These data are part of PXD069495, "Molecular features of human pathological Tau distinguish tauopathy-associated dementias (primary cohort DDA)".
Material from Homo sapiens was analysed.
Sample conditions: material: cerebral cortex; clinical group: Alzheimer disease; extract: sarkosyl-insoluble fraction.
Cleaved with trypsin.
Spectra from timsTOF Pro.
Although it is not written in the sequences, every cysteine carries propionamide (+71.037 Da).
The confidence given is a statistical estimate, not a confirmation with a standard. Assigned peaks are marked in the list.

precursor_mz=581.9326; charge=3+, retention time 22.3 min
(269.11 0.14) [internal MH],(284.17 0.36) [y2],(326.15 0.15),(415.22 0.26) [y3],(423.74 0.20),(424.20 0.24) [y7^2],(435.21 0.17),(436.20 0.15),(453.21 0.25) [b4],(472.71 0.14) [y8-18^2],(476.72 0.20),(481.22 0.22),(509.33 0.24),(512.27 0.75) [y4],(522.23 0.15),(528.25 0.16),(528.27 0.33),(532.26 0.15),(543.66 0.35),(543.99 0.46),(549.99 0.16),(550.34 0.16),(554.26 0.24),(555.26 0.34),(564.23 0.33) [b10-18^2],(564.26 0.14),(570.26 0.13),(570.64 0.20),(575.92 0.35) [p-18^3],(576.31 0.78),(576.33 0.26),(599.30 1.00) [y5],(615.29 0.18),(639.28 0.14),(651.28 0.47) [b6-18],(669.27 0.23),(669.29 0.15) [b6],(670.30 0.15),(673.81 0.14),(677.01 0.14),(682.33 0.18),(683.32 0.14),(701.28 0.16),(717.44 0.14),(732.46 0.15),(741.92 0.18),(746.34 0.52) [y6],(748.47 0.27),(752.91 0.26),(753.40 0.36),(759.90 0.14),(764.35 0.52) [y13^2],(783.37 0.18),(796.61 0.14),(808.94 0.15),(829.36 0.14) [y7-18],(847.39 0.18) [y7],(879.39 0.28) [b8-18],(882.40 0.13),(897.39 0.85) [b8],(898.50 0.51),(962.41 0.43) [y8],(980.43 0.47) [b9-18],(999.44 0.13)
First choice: ESVHESIDTM[Oxidation]SPMHK
Match confidence: confident, 98%
Next best: nothing close
Modifications: oxidation on M10 | Chemical formula: C71H114N20O27S2 | Theoretical neutral mass: 1742.7604 Da | Cleavages seen: 10 of 14 | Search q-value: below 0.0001 | Taxon: Homo sapiens | Neutral mass: 1742.776 Da | Stretches of unproven order: E1-S2, V3-H4, E5-S6, H14-K15